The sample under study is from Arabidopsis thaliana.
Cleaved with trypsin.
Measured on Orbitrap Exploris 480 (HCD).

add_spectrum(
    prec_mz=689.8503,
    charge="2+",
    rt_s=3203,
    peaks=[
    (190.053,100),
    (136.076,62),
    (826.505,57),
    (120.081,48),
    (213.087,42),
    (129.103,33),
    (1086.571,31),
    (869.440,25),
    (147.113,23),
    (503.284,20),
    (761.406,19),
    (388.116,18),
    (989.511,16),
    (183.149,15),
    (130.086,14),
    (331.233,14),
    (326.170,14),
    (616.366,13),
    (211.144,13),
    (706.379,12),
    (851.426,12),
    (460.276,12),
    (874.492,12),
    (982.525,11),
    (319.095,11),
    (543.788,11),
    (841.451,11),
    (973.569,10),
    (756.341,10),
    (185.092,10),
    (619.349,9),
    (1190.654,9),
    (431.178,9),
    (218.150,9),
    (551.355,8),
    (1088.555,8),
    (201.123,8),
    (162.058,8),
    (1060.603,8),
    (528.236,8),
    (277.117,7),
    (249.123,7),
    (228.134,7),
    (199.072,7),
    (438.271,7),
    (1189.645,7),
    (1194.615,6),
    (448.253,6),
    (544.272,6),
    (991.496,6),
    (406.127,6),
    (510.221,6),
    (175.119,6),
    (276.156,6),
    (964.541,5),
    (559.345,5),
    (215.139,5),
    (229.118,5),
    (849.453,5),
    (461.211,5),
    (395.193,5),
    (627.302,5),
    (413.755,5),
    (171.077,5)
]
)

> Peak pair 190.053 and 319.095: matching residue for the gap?
Observed difference: 129.042. Matching residue: glutamate (E). Residue mass: 129.043.

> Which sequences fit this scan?
1. [+42.0106]-M[+15.9949]ESFPIINLEK - 99%

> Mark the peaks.
120.081 imm(F) | 129.103 y1-H2O | 130.086 y1-NH3 | 147.113 y1 | 162.058 a1 | 190.053 b1 | 276.156 y2 | 319.095 b2 | 388.116 b3-H2O | 406.127 b3 | 413.755 y7++ | 438.271 PIIN internal | 503.284 y4 | 551.355 PIINL internal | 616.366 y5 | 826.505 y7 | 973.569 y8 | 1060.603 y9 | 1189.645 y10 | 1190.654 y10 M+1
Further peaks fit a co-eluting peptide: KFETLSYLPDLSDVELAK, 3+, precursor 690.03. Ions: 218.150 y2 | 331.233 y3 | 460.276 y4 | 559.345 y5 | 706.379 b6 | 761.406 y7 | 869.440 b7 | 874.492 y8 | 982.525 b8 | 989.511 y9 | 1086.571 y10